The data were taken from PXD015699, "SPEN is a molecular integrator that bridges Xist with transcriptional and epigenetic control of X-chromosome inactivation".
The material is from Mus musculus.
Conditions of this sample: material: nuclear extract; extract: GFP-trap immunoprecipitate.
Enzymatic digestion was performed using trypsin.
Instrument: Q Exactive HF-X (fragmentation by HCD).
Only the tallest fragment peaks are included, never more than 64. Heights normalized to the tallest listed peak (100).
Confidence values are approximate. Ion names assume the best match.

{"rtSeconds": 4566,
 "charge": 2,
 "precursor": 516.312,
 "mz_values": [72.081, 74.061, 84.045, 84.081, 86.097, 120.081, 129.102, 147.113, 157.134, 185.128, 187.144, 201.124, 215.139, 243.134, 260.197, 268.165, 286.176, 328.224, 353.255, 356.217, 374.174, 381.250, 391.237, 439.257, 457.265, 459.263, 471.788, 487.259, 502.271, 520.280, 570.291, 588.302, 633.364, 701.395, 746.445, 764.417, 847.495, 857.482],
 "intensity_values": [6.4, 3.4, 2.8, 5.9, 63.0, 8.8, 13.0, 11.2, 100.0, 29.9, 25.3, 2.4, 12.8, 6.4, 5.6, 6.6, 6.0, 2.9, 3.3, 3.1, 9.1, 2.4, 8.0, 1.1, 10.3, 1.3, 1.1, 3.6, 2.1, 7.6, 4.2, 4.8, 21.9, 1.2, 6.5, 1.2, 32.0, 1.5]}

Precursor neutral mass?
1030.609 Da = 2 × (m/z − 1.00728).

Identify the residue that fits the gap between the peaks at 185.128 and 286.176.
Measured gap 101.048 versus residue mass 101.048: a match to threonine (T).

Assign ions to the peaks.
157.134 -> a2, 86.097 -> immonium L/I, 847.495 -> y7, 185.128 -> b2, 187.144 -> int IT-CO, 633.364 -> y5, 129.102 -> y1-H2O, 215.139 -> int IT, 147.113 -> y1, 457.265 -> int TILE, 374.174 -> int LEM, 391.237 -> y3, 520.280 -> y4, 268.165 -> b3-H2O, 746.445 -> y6, 243.134 -> int LE, 286.176 -> b3, 84.081 -> immonium K-NH3, 260.197 -> y2, 487.259 -> int ILEM, 74.061 -> immonium T, 356.217 -> int ILE, 328.224 -> int ITI, 84.045 -> immonium E-H2O, 381.250 -> b4-H2O, 502.271 -> y4-H2O, 471.788 -> y8-H2O++

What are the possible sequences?
#1 AITILEMIK (confidence 99%)

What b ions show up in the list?
b2 and b3.